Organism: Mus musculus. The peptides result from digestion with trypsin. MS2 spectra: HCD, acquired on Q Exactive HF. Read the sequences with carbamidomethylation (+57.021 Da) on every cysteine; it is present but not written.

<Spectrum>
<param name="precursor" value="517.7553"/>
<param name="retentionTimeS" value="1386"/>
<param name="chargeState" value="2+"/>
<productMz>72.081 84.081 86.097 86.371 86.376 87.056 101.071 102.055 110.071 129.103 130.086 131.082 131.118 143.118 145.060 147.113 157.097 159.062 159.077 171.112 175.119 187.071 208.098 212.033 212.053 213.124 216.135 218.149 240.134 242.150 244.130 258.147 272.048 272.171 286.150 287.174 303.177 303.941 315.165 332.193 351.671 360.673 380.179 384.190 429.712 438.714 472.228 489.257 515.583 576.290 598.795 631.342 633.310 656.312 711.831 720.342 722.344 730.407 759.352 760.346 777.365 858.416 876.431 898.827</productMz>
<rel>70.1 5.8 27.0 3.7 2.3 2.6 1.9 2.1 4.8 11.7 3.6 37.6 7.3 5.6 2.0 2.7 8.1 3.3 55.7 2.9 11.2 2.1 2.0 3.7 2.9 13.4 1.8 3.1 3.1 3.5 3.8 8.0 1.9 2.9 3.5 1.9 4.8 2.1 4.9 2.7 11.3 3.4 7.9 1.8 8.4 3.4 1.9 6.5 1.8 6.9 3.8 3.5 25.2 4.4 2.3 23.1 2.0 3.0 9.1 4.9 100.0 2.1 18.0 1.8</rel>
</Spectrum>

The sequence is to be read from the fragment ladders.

For the precursor at m/z 517.7553 in charge state 2+, the neutral mass is 1033.496 Da.

Start at 19.018 (water plus a proton) and follow the y series from the C-terminus:
y1 175.119: +156.101 = R
y2 303.177: +128.058 = Q
y3 489.257: +186.080 = W
y4 576.290: +87.033 = S
y5 633.310: +57.020 = G
y6 720.342: +87.032 = S
y7 777.365: +57.023 = G
y8 876.431: +99.066 = V
The gap from the last y ion to the whole peptide (MH+) is 158.07, which corresponds to possibly A + S, or G + T

The b-ion series, read from the N-terminus, with a start of 1.007 (one proton):
b2 159.077: +158.070 = possibly A + S, or G + T
b3 258.147: +99.070 = V
b4 315.165: +57.018 = G

Reading, N- to C-terminus: [158.070 Da]VGSGSWQR (unresolved stretches are given as masses).

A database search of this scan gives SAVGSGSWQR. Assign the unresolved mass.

Gap 158.070 -> SA (158.069)
Its calculated mass is 1033.494 Da, and the precursor gives 1033.496.

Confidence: 99%
Ion assignments: Imm-V 72.08, Imm-Q 101.07, int VG-CO 129.10, a2 131.08, int AV-CO 143.12, int GS 145.06, int VG 157.10, b2 159.08, int AV 171.11, y1 175.12, b3-H2O 240.13, int VGS 244.13, b3 258.15, y2-NH3 286.15, a4 287.17, y2 303.18, b4 315.17, y6-H2O++ 351.67, y6++ 360.67, y7-H2O++ 380.18, b5-H2O 384.19, y8-H2O++ 429.71, y3-NH3 472.23, y3 489.26, y4 576.29, y5 633.31, y6 720.34, y7-H2O 759.35, y7 777.37, y8-H2O 858.42, y8 876.43